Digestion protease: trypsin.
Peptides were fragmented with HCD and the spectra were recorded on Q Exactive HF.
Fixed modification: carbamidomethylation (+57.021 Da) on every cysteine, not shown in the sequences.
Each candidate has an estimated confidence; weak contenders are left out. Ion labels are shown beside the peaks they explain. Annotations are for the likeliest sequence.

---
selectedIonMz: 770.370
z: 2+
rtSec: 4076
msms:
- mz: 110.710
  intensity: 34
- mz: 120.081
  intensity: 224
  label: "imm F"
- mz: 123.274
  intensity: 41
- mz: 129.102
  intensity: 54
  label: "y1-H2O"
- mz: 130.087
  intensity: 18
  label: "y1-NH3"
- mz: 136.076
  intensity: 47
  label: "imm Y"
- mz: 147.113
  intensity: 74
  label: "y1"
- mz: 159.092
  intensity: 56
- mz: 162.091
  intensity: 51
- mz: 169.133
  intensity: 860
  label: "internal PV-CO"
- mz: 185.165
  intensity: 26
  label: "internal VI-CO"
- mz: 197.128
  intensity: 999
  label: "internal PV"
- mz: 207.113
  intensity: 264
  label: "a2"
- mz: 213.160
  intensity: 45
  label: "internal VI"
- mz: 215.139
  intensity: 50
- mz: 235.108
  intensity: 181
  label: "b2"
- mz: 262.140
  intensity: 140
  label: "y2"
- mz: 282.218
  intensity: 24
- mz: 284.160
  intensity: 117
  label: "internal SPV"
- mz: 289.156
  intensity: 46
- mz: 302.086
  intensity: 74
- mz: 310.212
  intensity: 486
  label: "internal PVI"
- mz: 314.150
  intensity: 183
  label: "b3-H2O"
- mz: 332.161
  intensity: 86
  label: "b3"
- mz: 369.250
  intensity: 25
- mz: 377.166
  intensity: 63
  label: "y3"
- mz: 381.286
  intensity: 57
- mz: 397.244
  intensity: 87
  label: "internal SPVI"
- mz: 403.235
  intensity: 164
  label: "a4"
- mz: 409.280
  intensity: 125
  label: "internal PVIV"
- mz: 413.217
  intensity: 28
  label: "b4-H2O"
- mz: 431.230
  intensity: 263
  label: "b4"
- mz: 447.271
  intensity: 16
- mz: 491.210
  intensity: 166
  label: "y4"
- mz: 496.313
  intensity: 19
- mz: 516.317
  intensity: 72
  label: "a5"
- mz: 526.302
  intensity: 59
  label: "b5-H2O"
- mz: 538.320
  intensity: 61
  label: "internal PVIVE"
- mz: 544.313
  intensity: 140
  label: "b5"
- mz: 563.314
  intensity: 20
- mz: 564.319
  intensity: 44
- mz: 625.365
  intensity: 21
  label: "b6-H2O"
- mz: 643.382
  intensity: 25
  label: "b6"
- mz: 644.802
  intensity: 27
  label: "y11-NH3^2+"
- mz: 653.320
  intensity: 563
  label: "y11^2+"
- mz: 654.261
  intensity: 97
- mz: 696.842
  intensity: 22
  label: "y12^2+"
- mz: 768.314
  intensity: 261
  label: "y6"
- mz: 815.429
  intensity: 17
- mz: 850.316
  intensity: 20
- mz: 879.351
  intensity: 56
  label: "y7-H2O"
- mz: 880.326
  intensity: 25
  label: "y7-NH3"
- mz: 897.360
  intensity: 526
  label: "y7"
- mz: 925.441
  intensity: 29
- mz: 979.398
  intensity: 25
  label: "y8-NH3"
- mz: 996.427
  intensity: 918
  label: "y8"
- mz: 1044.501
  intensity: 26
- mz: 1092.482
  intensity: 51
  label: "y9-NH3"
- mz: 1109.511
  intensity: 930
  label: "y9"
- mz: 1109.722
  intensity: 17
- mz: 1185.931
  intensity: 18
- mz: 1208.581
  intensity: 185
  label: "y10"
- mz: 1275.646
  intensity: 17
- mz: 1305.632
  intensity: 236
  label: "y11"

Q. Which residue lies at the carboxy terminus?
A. K = lysine.

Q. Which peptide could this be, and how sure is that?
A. FSPVIVENYNDDK
Chance of being right: 99%

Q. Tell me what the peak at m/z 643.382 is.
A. The peak at m/z 643.382 belongs to b6, i.e. the first 6 residues (FSPVIV), charge 1+.

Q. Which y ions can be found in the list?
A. y1, y2, y3, y4, y6, y7, y8, y9, y10, y11 and y12.

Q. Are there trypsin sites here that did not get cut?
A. Zero.